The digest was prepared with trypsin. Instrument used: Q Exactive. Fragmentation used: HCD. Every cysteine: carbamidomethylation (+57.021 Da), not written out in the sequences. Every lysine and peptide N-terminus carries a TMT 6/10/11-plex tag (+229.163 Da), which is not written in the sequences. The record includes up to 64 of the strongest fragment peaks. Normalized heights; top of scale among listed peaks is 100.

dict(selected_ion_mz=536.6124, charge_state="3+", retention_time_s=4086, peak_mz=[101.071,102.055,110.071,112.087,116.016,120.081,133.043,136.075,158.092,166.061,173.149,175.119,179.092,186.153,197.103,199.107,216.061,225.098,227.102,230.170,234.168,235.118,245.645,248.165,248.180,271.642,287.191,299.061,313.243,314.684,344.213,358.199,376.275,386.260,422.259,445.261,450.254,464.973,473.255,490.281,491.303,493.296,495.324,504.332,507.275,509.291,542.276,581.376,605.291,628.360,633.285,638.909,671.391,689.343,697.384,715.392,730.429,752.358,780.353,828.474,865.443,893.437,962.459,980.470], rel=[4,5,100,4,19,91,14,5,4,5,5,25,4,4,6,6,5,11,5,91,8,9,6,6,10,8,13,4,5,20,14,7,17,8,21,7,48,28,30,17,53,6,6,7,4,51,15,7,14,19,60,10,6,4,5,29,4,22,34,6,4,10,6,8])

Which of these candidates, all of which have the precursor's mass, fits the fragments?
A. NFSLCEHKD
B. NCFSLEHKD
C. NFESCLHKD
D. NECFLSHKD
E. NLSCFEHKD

Final answer: D, NECFLSHKD.

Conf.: 0.99
Assignments:
| m/z | ion |
|---|---|
| 102.055 | E immonium |
| 110.071 | H immonium |
| 120.081 | F immonium |
| 133.043 | C(cam) immonium |
| 197.103 | internal SH-28 |
| 225.098 | internal SH |
| 230.170 | intact tag |
| 314.684 | y3^2 |
| 344.213 | b1 |
| 358.199 | y4^2 |
| 445.261 | a2 |
| 473.255 | b2 |
| 491.303 | y2 |
| 495.324 | internal HK |
| 605.291 | a3 |
| 628.360 | y3 |
| 633.285 | b3 |
| 697.384 | y4-18 |
| 715.392 | y4 |
| 752.358 | a4 |
| 780.353 | b4 |
| 828.474 | y5 |
| 865.443 | a5 |
| 893.437 | b5 |
| 962.459 | b6-18 |
| 980.470 | b6 |